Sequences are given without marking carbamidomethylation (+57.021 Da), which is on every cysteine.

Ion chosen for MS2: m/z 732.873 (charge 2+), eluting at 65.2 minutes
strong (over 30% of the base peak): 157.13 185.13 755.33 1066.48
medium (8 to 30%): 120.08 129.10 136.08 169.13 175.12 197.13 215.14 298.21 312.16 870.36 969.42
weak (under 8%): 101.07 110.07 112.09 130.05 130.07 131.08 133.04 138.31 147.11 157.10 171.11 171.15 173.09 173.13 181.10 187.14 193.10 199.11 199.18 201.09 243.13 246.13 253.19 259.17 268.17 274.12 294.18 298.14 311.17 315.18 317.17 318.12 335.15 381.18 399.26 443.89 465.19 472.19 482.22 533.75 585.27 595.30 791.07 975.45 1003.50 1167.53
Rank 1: ALLTPVDCIFCR [99%]
Calculated mass: 1463.7265 Da | Share of listed intensity explained: 82% | Backbone bonds with an ion: 10 of 11 | Order not fixed by the main ion series: A1-L2
Interpreted peaks: 112.09 imm R-NH3 | 120.08 imm F | 133.04 imm C(cam) | 157.13 a2 | 169.13 int(PV-CO) | 171.11 int(TP-CO) | 175.12 y1 | 181.10 int(TP-H2O) | 185.13 b2 | 187.14 int(LT-CO) | 197.13 int(PV) | 199.11 int(TP) | 215.14 int(LT) | 246.13 int(CI-CO) | 274.12 int(CI) | 298.21 b3 | 312.16 int(PVD) | 318.12 y2-NH3 | 335.15 y2 | 399.26 b4 | 465.19 y3-NH3 | 472.19 int(PVDC) | 482.22 y3 | 533.75 y8++ | 585.27 int(PVDCI) | 595.30 y4 | 755.33 y5 | 870.36 y6 | 969.42 y7 | 1066.48 y8 | 1167.53 y9

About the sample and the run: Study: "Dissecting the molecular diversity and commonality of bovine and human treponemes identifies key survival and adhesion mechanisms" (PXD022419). Sample details: material: cell pellet. Digest: trypsin. Spectra from Q Exactive.